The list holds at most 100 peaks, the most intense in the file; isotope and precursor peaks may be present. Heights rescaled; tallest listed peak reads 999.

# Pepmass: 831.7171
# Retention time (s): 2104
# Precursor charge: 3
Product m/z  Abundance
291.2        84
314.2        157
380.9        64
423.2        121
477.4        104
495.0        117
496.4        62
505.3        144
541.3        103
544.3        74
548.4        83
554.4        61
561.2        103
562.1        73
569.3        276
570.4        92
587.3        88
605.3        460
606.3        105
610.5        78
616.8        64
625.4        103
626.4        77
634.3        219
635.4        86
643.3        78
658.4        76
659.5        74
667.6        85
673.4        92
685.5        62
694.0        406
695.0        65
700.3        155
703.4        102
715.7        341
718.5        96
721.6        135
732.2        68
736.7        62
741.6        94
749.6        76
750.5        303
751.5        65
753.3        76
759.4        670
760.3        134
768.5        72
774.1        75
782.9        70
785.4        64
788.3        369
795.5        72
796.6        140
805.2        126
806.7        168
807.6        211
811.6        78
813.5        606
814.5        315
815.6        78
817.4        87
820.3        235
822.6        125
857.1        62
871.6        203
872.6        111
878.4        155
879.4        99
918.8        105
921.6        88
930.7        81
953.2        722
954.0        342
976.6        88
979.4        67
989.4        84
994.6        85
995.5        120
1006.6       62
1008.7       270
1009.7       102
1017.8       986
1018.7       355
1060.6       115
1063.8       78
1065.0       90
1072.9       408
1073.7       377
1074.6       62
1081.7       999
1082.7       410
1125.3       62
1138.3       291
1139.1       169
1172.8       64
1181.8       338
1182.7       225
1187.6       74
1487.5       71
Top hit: MSIQEYELIHQDKEDEGC[Carbamidomethyl]LR
Conf.: very strong
Competing matches: none in contention
Calculated mass: 2492.1312 Da; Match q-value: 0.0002
What each peak is: {"314.2": "b3-H2O", "505.3": "y4", "561.2": "y9(2+) or a5", "625.4": "y10(2+)", "634.3": "y5", "635.4": "y5+i", "694.0": "y11(2+)", "721.6": "y17(3+)", "741.6": "y12-H2O(2+)", "750.5": "y12(2+)", "759.4": "y18(3+)", "788.3": "y19(3+)", "806.7": "y13(2+)", "871.6": "y14(2+)", "878.4": "y7", "879.4": "y7+i", "921.6": "b15-H2O(2+)", "930.7": "b15(2+)", "953.2": "y15(2+)", "989.4": "y8-NH3", "1006.6": "y8", "1008.7": "y16-H2O(2+)", "1017.8": "y16(2+)", "1081.7": "y17(2+)", "1138.3": "y18(2+)", "1181.8": "y19(2+)"}

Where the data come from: Organism of origin: Rattus norvegicus. Conditions of this sample: strain: Brown Norway; material: retina. Proteolytic enzyme: trypsin. Instrument: LTQ Orbitrap Velos. Fragment masses are of low resolution, good to about 0.5 m/z.